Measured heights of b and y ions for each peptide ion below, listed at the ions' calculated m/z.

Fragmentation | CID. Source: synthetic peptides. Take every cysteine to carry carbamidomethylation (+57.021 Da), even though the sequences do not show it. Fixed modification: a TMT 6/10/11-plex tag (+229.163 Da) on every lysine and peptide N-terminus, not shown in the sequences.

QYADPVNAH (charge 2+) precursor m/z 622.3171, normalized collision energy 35
227.1139; 3 y2
341.1568; 5 y3
358.2288; 2 b1
521.2921; 3 b2
537.2780; 66 y5
592.3292; 7 b3
707.3562; 100 b4
804.4089; 1 b5
886.4053; 2 y8
903.4774; 10 b6
1017.5203; 8 b7
1088.5574; 22 b8

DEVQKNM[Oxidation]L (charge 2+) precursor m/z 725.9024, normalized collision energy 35
345.1971; 75 b1
474.2397; 50 b2
529.8160; 50 b5²⁺
573.3082; 50 b3
586.8374; 100 b6²⁺
660.3551; 75 b7²⁺
1106.6077; 25 y7

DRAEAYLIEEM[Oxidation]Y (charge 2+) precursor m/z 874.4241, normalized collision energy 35
329.1166; 5 y2
345.1971; 9 b1
524.7849; 14 b7²⁺
581.3269; 23 b8²⁺
645.8482; 55 b9²⁺
700.2858; 5 y5
701.3780; 18 b4
710.3695; 100 b10²⁺
772.4151; 9 b5
783.8872; 64 b11²⁺
935.4784; 18 b6
1048.5625; 27 b7
1161.6465; 45 b8
1290.6891; 23 b9
1403.6511; 9 y11
1419.7317; 14 b10

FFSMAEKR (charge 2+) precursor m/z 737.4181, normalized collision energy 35
377.2386; 24 b1
432.2522; 1 y5²⁺
524.3070; 21 b2
532.3768; 100 y2
549.3024; 6 y7²⁺
611.3391; 15 b3
650.3622; 24 b7²⁺
661.4194; 6 y3
742.3796; 7 b4
813.4167; 17 b5
863.4970; 10 y5
942.4592; 91 b6
950.5291; 23 y6
1097.5975; 32 y7
1299.7172; 24 b7

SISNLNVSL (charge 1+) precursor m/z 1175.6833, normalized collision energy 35
430.2863; 6 b2
517.3184; 5 b3
631.3613; 18 b4
744.4453; 28 b5
858.4882; 68 b6
859.4883; 6 y8
957.5566; 100 b7
1044.5887; 41 b8